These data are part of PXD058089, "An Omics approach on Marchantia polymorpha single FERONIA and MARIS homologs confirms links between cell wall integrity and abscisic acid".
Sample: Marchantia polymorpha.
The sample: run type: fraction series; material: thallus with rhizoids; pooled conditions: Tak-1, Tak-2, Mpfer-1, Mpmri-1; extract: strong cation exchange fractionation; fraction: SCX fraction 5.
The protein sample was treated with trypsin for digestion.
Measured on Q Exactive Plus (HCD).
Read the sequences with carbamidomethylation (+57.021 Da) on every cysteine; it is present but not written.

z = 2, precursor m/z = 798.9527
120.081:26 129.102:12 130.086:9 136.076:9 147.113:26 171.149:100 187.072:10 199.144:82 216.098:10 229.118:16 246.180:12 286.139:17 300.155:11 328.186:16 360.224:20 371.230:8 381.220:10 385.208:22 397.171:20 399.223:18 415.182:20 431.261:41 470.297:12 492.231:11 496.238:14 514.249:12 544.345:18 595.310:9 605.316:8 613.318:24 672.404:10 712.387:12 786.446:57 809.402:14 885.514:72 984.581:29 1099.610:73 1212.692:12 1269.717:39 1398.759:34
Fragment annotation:
| m/z | ion |
|---|---|
| 147.113 | y1 +K |
| 246.180 | y2 +V |
| 360.224 | y3 +N |
| 431.261 | y4 +A |
| 544.345 | y5 +I |
| 672.404 | y6 +Q |
| 786.446 | y7 +N |
| 885.514 | y8 +V |
| 984.581 | y9 +V |
| 1099.610 | y10 +D |
| 1212.692 | y11 +L |
| 1269.717 | y12 +G |
| 1398.759 | y13 +E |
| 199.144 | b2 +VV |
| 328.186 | b3 +E |
| 385.208 | b4 +G |
| 613.318 | b6 +LD |
| 712.387 | b7 +V |
| 129.102 | y1-H2O |
| 130.086 | y1-NH3 |
| 595.310 | b6-H2O |
| 171.149 | a2 |
| 187.072 | int EG |
| 229.118 | int VE |
| 286.139 | int VEG |
| 300.155 | int EGL |
| 399.223 | int VEGL |
| 415.182 | int EGLD |
What it could be: {"VVEGLDVVNQIANVK": "firm, 99%"}
Chemical formula: C70H121N19O23; Theoretical neutral mass: 1595.8883 Da; Cleavages seen: 13 of 14; Organism: Marchantia polymorpha; Precursor neutral mass: 1595.891 Da